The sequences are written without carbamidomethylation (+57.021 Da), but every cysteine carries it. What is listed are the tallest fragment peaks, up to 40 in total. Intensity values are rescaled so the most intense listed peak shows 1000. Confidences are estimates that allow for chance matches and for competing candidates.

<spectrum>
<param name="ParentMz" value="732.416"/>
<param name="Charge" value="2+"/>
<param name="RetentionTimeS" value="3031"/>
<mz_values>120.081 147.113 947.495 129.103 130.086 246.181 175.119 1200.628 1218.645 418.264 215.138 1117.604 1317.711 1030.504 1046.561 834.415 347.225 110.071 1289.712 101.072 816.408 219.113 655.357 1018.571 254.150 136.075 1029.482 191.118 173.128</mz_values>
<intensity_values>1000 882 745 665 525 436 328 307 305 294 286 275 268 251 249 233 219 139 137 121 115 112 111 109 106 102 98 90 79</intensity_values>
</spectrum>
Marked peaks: 147.113 (y1 +K) | 246.181 (y2 +V) | 347.225 (y3 +T) | 418.264 (y4 +A) | 834.415 (b8) | 947.495 (b9 +I) | 1046.561 (b10 +V) | 1117.604 (b11 +A) | 1218.645 (b12 +T) | 1317.711 (b13 +V) | 129.103 (y1-H2O) | 130.086 (y1-NH3) | 1289.712 (y13-H2O) | 816.408 (b8-H2O) | 1200.628 (b12-H2O) | 1018.571 (a10) | 215.138 (TI internal) | 136.075 (imm Y)
Match: RYAGLGDTIVATVK (strong, 90%)
PTMs: none
Chemical formula: C65H110N18O20
Calculated mass: 1462.8144 Da
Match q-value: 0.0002
Protein match: 50S ribosomal protein L14 (rplN, A0ACD4B3V3)
Residues the ladder does not order: R1-T8

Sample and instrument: organism=Microbacterium sp. Sample details: strain: HG3. Digested with trypsin. Mass spectrometer used: Q Exactive HF.